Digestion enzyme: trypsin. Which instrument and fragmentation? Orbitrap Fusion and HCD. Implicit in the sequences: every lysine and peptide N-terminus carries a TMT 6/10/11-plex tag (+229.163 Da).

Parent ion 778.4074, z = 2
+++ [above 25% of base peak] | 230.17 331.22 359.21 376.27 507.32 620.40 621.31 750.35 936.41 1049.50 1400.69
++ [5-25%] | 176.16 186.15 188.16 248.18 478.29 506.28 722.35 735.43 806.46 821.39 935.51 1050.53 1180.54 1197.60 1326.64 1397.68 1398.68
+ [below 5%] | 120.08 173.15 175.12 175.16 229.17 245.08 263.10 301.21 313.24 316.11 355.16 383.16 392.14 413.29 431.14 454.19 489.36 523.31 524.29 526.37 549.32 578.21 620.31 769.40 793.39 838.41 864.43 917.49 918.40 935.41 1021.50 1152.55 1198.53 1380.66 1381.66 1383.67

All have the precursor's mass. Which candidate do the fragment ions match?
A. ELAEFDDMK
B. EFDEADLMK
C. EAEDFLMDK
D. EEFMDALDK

Answer: B
Per candidate, the matched b and y ions number 6 for A, 16 for B, 6 for C and 4 for D.

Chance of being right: 99%
Assigned peaks: 120.08 [Imm-F], 230.17 [cleaved tag], 245.08 [int. DE], 263.10 [int. FD], 316.11 [int. DEA], 331.22 [a1], 359.21 [b1], 376.27 [y1], 392.14 [int. FDE], 431.14 [int. DEAD], 478.29 [a2], 506.28 [b2], 507.32 [y2], 620.40 [y3], 621.31 [b3], 722.35 [a4], 735.43 [y4], 750.35 [b4], 769.40 [precursor-18^2+], 793.39 [a5], 806.46 [y5], 821.39 [b5], 917.49 [y6-18], 918.40 [b6-18], 935.51 [y6], 936.41 [b6], 1021.50 [a7], 1049.50 [b7], 1050.53 [y7], 1152.55 [a8], 1180.54 [b8], 1197.60 [y8]